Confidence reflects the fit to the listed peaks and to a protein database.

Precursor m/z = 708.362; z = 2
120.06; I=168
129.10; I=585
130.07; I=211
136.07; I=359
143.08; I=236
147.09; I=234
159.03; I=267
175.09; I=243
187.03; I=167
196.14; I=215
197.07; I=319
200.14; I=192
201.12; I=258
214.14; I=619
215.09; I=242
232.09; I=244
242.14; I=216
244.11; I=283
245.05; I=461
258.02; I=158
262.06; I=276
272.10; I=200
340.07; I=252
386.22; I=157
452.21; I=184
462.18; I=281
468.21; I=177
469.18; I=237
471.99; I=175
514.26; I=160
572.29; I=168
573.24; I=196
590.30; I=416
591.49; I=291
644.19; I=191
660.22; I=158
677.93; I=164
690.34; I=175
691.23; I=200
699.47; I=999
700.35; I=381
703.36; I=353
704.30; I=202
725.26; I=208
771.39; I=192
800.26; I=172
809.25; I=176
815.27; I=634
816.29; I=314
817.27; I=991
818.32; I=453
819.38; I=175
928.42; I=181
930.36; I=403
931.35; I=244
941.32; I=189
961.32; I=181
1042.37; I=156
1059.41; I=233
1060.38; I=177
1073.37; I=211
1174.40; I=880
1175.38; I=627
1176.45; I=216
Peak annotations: y1 +R (175.09), y2 +S (262.06), y4 +AE (462.18), y5 +Q (590.30), y6 +L (703.36), y7 +N (817.27), y8 +I (930.36), y9 +E (1059.41), y10 +D (1174.40), y11^2 +I (644.19), b2 +QI (242.14), y2-H2O (244.11), y5-H2O (572.29), y5-NH3 (573.24), y7-NH3 (800.26), y9-NH3 (1042.37), b3-NH3 (340.07), b4-H2O (468.21), b4-NH3 (469.18), b7-NH3 (809.25), a2 (214.14), parent-H2O^2 (699.47), y6 isotope (704.30), y7 isotope (818.32), y8 isotope (931.35), y9 isotope (1060.38), y10 isotope (1175.38)
Sequences that fit:
1) QIDEINLQAESR | almost certain, 99%
Modifications: none; Chemical formula: C58H98N18O23; Cleavages seen: 10 of 11; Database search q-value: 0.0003; Taxon: Exaiptasia diaphana

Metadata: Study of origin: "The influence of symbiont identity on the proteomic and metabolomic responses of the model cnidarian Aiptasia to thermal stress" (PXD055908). The sample derives from Exaiptasia diaphana. The study asks how the identity of the dinoflagellate symbiont (native Breviolum minutum versus non-native Symbiodinium microadriaticum or Durusdinium trenchii) shapes the host proteome and metabolome response of the anemone Aiptasia to heat stress. Inoculated anemones were kept at control temperature or ramped to 32 °C, with 5 replicate jars per symbiont and temperature, and the host fraction was analysed. Experimental condition: material: host tissue fraction (symbionts removed). The proteins had been digested by trypsin. Tandem mass spectra were obtained on Orbitrap Fusion Lumos by means of HCD fragmentation. Fragment masses are of low resolution, good to about 0.5 m/z.